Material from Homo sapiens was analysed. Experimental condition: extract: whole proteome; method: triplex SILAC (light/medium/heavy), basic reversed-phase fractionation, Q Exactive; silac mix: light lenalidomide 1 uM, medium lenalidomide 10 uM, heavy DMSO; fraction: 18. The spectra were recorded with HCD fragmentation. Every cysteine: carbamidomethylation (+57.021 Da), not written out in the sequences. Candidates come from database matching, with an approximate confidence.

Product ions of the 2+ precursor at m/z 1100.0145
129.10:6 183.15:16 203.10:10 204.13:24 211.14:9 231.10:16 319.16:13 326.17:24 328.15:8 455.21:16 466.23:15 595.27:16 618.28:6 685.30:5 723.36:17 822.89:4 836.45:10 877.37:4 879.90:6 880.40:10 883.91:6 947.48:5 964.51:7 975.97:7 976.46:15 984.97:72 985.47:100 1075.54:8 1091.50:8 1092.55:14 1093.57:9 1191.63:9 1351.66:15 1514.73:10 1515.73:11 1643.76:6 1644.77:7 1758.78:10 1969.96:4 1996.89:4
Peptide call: TEPIDEYCVQQLKEFDGK
Match confidence: high
Modified residues: only the fixed ones | Chemical formula: C96H147N23O34S | Precursor error: -2.6 ppm | Matched intensity: 92% | Precursor neutral mass: 2198.014 Da
Matched peaks:
- 129.10: y1-H2O
- 183.15: int(PI-CO)
- 203.10: a2
- 204.13: y2
- 211.14: int(PI)
- 231.10: b2
- 319.16: y3
- 326.17: int(PID)
- 328.15: b3
- 455.21: int(EPID)
- 466.23: y4
- 595.27: y5
- 618.28: int(PIDEY)
- 685.30: b6
- 723.36: y6
- 836.45: y7
- 879.90: y14++
- 880.40: y14++ isotope
- 947.48: y8-NH3
- 964.51: y8
- 975.97: y16-H2O++
- 976.46: y16-NH3++
- 984.97: y16++
- 985.47: y16++ isotope
- 1075.54: y9-NH3
- 1091.50: parent-NH3++
- 1191.63: y10
- 1351.66: y11
- 1514.73: y12
- 1515.73: y12 isotope
- 1643.76: y13
- 1644.77: y13 isotope
- 1758.78: y14